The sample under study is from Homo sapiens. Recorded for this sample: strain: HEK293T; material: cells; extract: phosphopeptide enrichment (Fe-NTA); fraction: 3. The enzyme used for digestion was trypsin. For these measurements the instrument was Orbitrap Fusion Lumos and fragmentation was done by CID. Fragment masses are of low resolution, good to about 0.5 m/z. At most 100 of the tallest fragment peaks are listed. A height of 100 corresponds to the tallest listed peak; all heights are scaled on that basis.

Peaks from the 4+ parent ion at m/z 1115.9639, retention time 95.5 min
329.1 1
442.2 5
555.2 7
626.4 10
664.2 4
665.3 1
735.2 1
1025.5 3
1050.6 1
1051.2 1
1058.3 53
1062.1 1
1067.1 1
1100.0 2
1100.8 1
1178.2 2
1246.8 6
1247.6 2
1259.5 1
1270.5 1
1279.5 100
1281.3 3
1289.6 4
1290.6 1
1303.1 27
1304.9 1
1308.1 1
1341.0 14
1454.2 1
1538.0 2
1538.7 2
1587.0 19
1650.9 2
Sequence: [Acetyl]-SAAGLLAPAPAQAGAPPAPEYYPEEDEELES[Phospho]AEDDERS[Phospho]C[Carbamidomethyl]R
Confidence: 65%
Next best: [Acetyl]-SAAGLLAPAPAQAGAPPAPEYY[Phospho]PEEDEELESAEDDERS[Phospho]C[Carbamidomethyl]R (5%); [Acetyl]-SAAGLLAPAPAQAGAPPAPEYY[Phospho]PEEDEELES[Phospho]AEDDERSC[Carbamidomethyl]R (5%)
Same sequence; the site is what is uncertain.
Labelled peaks (first sequence):
329.1  b4
442.2  b5
555.2  b6
626.4  b7
1025.5  y25-H3PO4+++
1058.3  y25+++
1279.5  y33+++
1289.6  b15
1290.6  b15 iso1
1303.1  y34+++
1341.0  y20++
1587.0  y25++